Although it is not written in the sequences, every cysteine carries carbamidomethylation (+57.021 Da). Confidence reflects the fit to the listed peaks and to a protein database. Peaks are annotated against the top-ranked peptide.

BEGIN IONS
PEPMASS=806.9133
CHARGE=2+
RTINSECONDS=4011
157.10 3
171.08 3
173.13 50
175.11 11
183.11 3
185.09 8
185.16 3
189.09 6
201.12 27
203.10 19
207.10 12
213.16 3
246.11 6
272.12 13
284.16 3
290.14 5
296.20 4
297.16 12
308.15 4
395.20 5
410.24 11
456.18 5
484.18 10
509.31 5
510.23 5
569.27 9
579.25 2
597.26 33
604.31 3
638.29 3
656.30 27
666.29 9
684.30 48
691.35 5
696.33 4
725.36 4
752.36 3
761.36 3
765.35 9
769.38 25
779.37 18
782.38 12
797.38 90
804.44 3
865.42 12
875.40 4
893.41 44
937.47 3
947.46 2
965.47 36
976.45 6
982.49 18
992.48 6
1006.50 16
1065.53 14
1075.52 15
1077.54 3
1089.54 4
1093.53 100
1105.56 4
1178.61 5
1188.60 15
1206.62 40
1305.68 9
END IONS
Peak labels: y2 at 207.10, y3 at 308.15, b2 at 201.12, b7 at 684.30, b8 at 797.38, b10 at 965.47, b11 at 1093.53, b12 at 1206.62, b13 at 1305.68, y2-H2O at 189.09, y3-H2O at 290.14, b2-H2O at 183.11, b7-H2O at 666.29, b8-H2O at 779.37, b10-H2O at 947.46, b11-H2O at 1075.52, b12-H2O at 1188.60, a2 at 173.13, a7 at 656.30, a8 at 769.38, a10 at 937.47, a11 at 1065.53, a12 at 1178.61, int(TT-CO) at 175.11, int(TT-H2O) at 185.09, int(LV-CO) at 185.16, int(TT) at 203.10, int(LV) at 213.16, int(PAQ) at 297.16, int(SGHL) at 395.20, int(LPAQ) at 410.24, int(PAQLV) at 509.31
First choice: TVSDSGHLPAQLVTTS
Estimated probability: 0.99
Other possibilities: none found
Modified residues: none
Protein: Serine/threonine-protein phosphatase PGAM5, mitochondrial (g.17149, A0A1B6EXN2)
Protein positions: 262-277
Stretches of unproven order: T1-V2, S3-H7, P9-A10, T15-S16

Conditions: Digestion: trypsin. Instrument used: Orbitrap Fusion Lumos.